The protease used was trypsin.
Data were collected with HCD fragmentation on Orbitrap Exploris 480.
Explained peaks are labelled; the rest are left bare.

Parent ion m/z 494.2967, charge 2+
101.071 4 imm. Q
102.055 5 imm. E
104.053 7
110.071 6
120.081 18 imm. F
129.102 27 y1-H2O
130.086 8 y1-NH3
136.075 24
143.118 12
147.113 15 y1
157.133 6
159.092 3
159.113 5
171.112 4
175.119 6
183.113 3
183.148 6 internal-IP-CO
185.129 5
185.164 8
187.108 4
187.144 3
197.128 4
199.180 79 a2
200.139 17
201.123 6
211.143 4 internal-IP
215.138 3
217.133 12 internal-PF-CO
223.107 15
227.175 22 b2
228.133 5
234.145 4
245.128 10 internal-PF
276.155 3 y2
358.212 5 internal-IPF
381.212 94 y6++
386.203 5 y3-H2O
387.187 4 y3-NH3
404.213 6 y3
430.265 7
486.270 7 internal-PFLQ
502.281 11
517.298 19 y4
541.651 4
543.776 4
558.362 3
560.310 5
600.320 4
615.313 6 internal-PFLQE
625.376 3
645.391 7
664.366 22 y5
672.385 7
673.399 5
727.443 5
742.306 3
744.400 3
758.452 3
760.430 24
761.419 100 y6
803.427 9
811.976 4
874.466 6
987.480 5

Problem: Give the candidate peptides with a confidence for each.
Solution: IIPFLQEK [very likely]

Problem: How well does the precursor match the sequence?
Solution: That is an error of -1.2 ppm, since the calculated m/z is 494.2973.

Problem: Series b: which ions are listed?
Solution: b2.